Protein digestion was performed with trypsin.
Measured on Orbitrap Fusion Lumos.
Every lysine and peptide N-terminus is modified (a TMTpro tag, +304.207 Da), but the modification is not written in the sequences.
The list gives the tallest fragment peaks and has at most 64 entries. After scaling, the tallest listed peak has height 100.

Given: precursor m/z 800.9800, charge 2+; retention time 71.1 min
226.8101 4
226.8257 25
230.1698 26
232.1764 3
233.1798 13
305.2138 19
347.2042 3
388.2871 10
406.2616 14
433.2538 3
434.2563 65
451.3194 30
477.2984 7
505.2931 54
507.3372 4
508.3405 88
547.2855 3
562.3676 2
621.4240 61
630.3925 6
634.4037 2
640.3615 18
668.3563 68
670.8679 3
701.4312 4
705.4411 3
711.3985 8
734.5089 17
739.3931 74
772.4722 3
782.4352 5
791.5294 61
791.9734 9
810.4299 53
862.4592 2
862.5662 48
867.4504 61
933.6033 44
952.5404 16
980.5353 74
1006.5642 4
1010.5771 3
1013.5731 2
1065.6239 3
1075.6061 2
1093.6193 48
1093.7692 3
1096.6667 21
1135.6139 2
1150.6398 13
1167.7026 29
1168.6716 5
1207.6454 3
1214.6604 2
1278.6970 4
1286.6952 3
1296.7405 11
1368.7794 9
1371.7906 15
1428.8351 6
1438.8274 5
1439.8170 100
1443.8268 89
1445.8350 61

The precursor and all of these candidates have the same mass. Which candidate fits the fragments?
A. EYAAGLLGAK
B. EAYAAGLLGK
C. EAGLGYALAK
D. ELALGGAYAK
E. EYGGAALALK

B
The counts of b and y ions that match are 8 for A, 18 for B, 6 for C, 4 for D and 4 for E.

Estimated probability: 99%
Identified fragments:
y(2)	508.3405
b(7)	980.5353
b(4)	739.3931
b(3)	668.3563
b(1)	434.2563
y(5)	791.5294
y(3)	621.4240
b(6)	867.4504
b(2)	505.2931
b(5)	810.4299
y(6)	862.5662
b(8)	1093.6193
y(7)	933.6033
y(1)	451.3194
y(9)	1167.7026
y(8)	1096.6667
intact tag	305.2138
a(3)	640.3615
y(4)	734.5089
a(7)	952.5404
a(1)	406.2616
b(9)	1150.6398
parent-H2O²⁺	791.9734
a(4)	711.3985
a(2)	477.2984
a(5)	782.4352
a(8)	1065.6239
b(8)-H2O	1075.6061